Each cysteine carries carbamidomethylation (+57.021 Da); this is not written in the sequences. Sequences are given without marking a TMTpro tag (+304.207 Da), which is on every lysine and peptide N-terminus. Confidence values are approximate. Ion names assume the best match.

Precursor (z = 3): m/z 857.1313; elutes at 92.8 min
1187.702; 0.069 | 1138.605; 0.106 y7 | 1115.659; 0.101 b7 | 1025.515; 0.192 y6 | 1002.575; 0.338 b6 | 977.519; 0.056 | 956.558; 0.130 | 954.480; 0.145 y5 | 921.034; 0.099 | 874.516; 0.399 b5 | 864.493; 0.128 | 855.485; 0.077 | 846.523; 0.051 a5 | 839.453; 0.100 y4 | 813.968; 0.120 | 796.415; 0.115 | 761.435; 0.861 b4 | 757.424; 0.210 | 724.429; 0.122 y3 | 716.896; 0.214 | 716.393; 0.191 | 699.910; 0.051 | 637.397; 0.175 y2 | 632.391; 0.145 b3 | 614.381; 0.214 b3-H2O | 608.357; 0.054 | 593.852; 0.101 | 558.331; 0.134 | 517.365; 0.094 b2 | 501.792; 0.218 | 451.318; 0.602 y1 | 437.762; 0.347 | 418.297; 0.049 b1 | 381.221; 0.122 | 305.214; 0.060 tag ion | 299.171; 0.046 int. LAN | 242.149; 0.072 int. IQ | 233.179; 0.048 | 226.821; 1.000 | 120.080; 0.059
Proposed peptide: LVDEIQLANMLADDSWK
ID confidence: 99%
Precursor neutral mass: 2568.372 Da | Residues the ladder does not order: A8-M10

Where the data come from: Peptides were produced with trypsin as the protease. Which instrument? Orbitrap Fusion Lumos.